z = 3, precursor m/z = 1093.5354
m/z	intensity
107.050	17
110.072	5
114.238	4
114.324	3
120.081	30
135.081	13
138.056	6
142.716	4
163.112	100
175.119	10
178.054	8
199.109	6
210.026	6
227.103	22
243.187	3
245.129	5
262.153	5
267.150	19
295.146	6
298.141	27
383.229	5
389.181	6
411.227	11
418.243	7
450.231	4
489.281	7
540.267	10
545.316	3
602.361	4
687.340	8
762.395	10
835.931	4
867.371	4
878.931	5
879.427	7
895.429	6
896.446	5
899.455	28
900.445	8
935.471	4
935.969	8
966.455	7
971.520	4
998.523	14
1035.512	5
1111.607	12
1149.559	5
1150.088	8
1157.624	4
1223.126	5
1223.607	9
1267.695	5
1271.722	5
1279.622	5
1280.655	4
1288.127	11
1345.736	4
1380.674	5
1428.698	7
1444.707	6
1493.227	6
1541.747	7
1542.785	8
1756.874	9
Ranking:
1) FFPEAIEFIDEALSQNC(cam)GVLVHC(cam)LAGVSR, 0.99
Modifications: carbamidomethylation on C17 and carbamidomethylation on C23 | Monoisotopic mass: 3277.5900 Da | Error: -1.7 ppm | Cleavages seen: 17 of 28 | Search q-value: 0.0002 | Protein match: Dual specificity protein phosphatase 9 (DUSP9, Q99956) | Organism: Homo sapiens | Observed mass: 3277.584 Da | Residues whose order the peaks leave open: P3-E7, I9-D10, E11-A12, S14-Q15, N16-C17, G18-V19, G26-V27
Marked peaks:
107.050	17	none
110.072	5	H immonium
114.238	4	none
114.324	3	none
120.081	30	F immonium
135.081	13	none
138.056	6	none
142.716	4	none
163.112	100	none
175.119	10	y1
178.054	8	none
199.109	6	none
210.026	6	none
227.103	22	none
243.187	3	none
245.129	5	y2-NH3
262.153	5	y2
267.150	19	a2
295.146	6	b2
298.141	27	internal PEA
383.229	5	none
389.181	6	none
411.227	11	internal PEAI
418.243	7	y4
450.231	4	y8^2
489.281	7	y5
540.267	10	internal PEAIE
545.316	3	none
602.361	4	y6
687.340	8	b6-H2O
762.395	10	y7
835.931	4	none
867.371	4	none
878.931	5	y16^2
879.427	7	y16^2 13C
895.429	6	none
896.446	5	none
899.455	28	y8
900.445	8	none
935.471	4	y17^2
935.969	8	y17^2 13C
966.455	7	none
971.520	4	none
998.523	14	y9
1035.512	5	y19^2
1111.607	12	y10
1149.559	5	y21^2
1150.088	8	none
1157.624	4	none
1223.126	5	y22^2
1223.607	9	none
1267.695	5	y12
1271.722	5	none
1279.622	5	none
1280.655	4	none
1288.127	11	none
1345.736	4	none
1380.674	5	none
1428.698	7	none
1444.707	6	none
1493.227	6	none
1541.747	7	y14
1542.785	8	none
1756.874	9	y16

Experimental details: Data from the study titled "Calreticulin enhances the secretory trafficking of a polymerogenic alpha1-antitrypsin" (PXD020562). Species: Homo sapiens. Experimental condition: strain: Huh7.5; material: hepatoma cells; treatment: transfected with eYFP-ATZ; extract: GFP-Trap pull-down of eYFP-ATZ. Digestion protease: trypsin. The technique used to fragment the peptides was HCD.